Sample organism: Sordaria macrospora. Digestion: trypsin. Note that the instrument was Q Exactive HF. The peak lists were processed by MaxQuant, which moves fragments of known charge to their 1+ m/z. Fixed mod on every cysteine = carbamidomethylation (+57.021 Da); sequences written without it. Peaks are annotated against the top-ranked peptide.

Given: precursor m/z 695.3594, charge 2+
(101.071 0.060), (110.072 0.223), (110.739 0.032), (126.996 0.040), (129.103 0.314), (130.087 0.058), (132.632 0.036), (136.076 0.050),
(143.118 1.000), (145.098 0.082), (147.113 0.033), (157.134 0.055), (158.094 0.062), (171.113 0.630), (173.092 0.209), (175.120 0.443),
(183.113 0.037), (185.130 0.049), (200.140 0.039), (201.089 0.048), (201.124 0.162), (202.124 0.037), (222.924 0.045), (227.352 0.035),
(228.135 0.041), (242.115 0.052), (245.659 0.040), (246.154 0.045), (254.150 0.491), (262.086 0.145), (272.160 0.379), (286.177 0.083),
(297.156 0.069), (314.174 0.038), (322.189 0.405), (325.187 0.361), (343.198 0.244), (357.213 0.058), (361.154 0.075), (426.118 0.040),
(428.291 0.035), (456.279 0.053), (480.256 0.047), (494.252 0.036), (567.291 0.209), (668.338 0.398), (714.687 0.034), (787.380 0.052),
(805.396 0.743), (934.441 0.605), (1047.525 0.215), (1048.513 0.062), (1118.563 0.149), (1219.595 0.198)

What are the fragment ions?
y(1) +R at 175.120 | y(2) +A at 246.154 | y(4) +SF at 480.256 | y(5) +S at 567.291 | y(6) +T at 668.338 | y(7) +H at 805.396 | y(8) +E at 934.441 | y(9) +L at 1047.525 | y(10) +A at 1118.563 | y(11) +T at 1219.595 | b(2) +AV at 171.113 | b(3) +T at 272.160 | b(4) +A at 343.198 | b(5) +L at 456.279 | y(1)-NH3 at 158.094 | y(7)-H2O at 787.380 | b(3)-H2O at 254.150 | b(4)-H2O at 325.187 | a(2) at 143.118 | internal TA-CO at 145.098 | internal AL-CO at 157.134 | internal TA at 173.092 | internal VT-H2O at 183.113 | internal AL at 185.130 | internal VT at 201.124 | internal TAL at 286.177 | internal ALE at 314.174 | immonium H at 110.072

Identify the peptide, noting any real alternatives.
AVTALEHTSSFAR
Confidence in the match: very high

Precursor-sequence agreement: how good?
Calc. m/z 695.3597, error -0.4 ppm.

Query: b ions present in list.
b2, b3, b4 and b5.

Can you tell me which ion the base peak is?
Identity of m/z 143.118: a(2) - the first 2 residues (AV), charge 1+, minus CO.